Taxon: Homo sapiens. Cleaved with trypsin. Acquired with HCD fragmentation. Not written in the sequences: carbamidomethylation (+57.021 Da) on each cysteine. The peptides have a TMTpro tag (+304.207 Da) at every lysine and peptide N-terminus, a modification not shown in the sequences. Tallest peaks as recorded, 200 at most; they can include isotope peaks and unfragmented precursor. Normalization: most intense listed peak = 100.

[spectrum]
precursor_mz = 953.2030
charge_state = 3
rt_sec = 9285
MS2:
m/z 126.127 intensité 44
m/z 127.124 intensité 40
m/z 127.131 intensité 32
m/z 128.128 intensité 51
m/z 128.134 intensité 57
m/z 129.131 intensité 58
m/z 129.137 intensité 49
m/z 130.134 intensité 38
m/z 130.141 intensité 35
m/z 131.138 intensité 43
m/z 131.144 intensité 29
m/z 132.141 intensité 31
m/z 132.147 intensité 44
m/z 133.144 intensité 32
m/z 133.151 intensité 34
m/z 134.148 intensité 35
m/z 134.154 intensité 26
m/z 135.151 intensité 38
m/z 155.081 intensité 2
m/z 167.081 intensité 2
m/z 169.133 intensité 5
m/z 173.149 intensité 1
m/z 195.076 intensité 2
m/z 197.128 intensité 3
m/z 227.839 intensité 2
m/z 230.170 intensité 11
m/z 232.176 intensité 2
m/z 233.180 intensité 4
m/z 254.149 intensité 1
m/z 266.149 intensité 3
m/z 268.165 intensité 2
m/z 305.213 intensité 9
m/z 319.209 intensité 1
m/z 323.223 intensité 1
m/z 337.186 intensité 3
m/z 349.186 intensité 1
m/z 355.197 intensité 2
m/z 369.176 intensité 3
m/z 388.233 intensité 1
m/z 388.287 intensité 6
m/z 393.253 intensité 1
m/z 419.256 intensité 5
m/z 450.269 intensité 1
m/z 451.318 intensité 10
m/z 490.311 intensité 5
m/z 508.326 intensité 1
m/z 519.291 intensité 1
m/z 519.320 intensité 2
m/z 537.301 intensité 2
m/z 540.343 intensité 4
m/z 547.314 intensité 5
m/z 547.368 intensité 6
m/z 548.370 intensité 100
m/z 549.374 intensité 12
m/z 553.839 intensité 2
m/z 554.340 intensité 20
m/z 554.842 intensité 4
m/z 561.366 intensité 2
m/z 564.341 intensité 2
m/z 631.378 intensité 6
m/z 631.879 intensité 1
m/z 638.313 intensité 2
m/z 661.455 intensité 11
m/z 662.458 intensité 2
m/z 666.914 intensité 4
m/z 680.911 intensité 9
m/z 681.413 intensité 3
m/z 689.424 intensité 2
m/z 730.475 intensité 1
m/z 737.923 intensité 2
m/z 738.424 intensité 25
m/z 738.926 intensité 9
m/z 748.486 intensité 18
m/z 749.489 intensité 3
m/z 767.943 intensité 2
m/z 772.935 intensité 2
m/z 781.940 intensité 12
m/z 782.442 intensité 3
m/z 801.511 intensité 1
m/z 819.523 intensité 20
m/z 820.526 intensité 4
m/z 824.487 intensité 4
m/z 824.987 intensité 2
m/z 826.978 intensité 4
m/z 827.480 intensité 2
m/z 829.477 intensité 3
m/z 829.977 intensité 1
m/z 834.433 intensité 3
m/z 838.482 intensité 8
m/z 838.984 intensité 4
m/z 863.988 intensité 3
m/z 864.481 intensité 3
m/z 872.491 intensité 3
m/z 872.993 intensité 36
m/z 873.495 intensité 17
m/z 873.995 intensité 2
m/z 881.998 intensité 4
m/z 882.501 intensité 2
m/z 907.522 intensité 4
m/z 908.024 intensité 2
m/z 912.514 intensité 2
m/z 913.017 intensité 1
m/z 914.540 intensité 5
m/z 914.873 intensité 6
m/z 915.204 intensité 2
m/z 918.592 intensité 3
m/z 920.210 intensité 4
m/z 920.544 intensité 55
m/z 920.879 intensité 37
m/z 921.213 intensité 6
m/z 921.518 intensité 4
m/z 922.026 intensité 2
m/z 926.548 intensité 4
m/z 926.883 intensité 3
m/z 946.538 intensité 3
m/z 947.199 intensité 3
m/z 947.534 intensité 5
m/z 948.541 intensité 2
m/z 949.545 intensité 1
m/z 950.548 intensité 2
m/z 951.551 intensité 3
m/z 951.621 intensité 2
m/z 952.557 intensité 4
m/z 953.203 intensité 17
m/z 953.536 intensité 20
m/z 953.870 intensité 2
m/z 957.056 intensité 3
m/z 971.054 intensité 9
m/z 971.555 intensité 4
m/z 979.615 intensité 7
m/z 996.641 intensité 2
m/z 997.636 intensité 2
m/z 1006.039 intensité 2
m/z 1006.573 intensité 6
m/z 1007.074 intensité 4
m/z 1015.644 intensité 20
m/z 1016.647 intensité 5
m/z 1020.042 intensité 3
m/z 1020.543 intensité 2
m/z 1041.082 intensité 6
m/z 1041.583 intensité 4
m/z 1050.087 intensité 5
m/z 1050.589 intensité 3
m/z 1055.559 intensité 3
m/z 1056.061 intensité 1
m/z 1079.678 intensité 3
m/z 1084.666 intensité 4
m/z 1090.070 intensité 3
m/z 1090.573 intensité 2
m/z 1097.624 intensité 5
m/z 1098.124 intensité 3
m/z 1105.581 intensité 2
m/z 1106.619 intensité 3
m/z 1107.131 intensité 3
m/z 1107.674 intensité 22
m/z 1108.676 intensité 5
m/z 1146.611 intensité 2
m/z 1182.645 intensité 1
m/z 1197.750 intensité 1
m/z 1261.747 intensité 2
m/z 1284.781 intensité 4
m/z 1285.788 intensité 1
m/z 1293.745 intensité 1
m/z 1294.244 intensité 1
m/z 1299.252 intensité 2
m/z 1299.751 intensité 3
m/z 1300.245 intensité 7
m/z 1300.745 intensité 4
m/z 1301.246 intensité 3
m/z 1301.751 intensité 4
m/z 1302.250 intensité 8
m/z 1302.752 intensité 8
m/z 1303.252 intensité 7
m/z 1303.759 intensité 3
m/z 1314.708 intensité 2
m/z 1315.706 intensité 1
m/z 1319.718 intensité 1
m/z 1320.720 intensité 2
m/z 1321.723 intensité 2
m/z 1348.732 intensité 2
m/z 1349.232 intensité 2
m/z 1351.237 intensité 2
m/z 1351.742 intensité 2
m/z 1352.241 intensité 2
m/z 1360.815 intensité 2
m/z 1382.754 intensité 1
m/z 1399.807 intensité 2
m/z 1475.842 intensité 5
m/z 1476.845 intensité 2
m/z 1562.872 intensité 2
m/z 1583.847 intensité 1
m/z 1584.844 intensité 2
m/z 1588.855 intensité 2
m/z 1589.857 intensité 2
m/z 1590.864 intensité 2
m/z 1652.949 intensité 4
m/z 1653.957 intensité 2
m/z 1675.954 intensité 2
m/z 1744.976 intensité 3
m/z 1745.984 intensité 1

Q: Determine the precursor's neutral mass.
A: Result 2856.587 Da; calc: (m/z − 1.00728) × 3.

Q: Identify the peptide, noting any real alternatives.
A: NQKQPGVDSLS[Phospho]PVASLPK [99%]

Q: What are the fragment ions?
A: {"548.370": "y2", "129.131": "reporter", "128.134": "reporter", "920.544": "p-H3PO4^3", "128.128": "reporter", "129.137": "reporter", "126.127": "reporter", "132.147": "reporter", "131.138": "reporter", "127.124": "reporter", "130.134": "reporter", "135.151": "reporter", "920.879": "p-H3PO4^3 13C", "872.993": "b11-H3PO4^2", "130.141": "reporter", "134.148": "reporter", "133.151": "reporter", "127.131": "reporter", "133.144": "reporter", "132.141": "reporter", "131.144": "reporter", "134.154": "reporter", "738.424": "b8^2", "1107.674": "b4", "953.536": "p^3 13C", "1015.644": "y7", "819.523": "y5", "554.340": "b4^2", "748.486": "y4", "953.203": "p^3", "873.495": "b11-H3PO4^2 13C", "549.374": "y2 13C", "781.940": "b9^2", "661.455": "y3", "451.318": "y1", "971.054": "b13-H3PO4^2", "305.213": "cleaved tag", "738.926": "b8^2 13C", "680.911": "b7^2", "838.482": "b10^2", "979.615": "b3", "1006.573": "b14-H3PO4^2", "921.213": "p-H3PO4^3 13C2", "631.378": "b6^2", "419.256": "b1", "1475.842": "b8", "1016.647": "y7 13C", "1108.676": "b4 13C", "947.534": "p-H2O^3 13C", "169.133": "internal-PV-CO", "547.314": "b2", "490.311": "b3^2", "1050.087": "b15-H3PO4^2", "1652.949": "y14-H3PO4", "554.842": "b4^2 13C", "1284.781": "y10-H3PO4", "1084.666": "y8-H3PO4", "838.984": "b10^2 13C", "971.555": "b13-H3PO4^2 13C", "1007.074": "b14-H3PO4^2 13C", "921.518": "b12-H3PO4^2", "820.526": "y5 13C", "826.978": "y14-H3PO4^2", "829.477": "b10-H2O^2", "1744.976": "b11-H3PO4", "782.442": "b9^2 13C", "1079.678": "a4", "1106.619": "b16-H3PO4^2", "369.176": "internal-PGVD", "1020.042": "b13^2", "749.489": "y4 13C", "918.592": "y6", "1090.070": "b15-H2O^2", "947.199": "p-H2O^3", "197.128": "internal-PV", "1055.559": "b14^2", "1050.589": "b15-H3PO4^2 13C", "681.413": "b7^2 13C", "1360.815": "b7", "1020.543": "b13^2 13C", "1146.611": "b16-H2O^2", "1090.573": "b15-H2O^2 13C", "1653.957": "y14-H3PO4 13C", "827.480": "y14-H3PO4^2 13C", "355.197": "internal-PVAS", "155.081": "internal-PG", "1675.954": "b10", "1476.845": "b8 13C", "519.320": "a2", "772.935": "b9-H2O^2", "873.995": "b11-H3PO4^2 13C2", "268.165": "internal-PVA", "1562.872": "b9", "662.458": "y3 13C", "561.366": "internal-QK", "953.870": "p^3 13C2", "1399.807": "y11-H3PO4", "689.424": "internal-QKQ", "1261.747": "b6", "922.026": "b12-H3PO4^2 13C", "631.879": "b6^2 13C", "829.977": "b10-H2O^2 13C", "1182.645": "y8", "801.511": "y5-H2O", "1382.754": "y10", "1745.984": "b11-H3PO4 13C", "1285.788": "y10-H3PO4 13C", "254.149": "internal-PGV", "508.326": "y7^2", "730.475": "y4-H2O", "1056.061": "b14^2 13C", "1197.750": "y9-H3PO4"}

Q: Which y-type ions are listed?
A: y1, y2, y3, y4, y5, y6, y7, y8 and y10.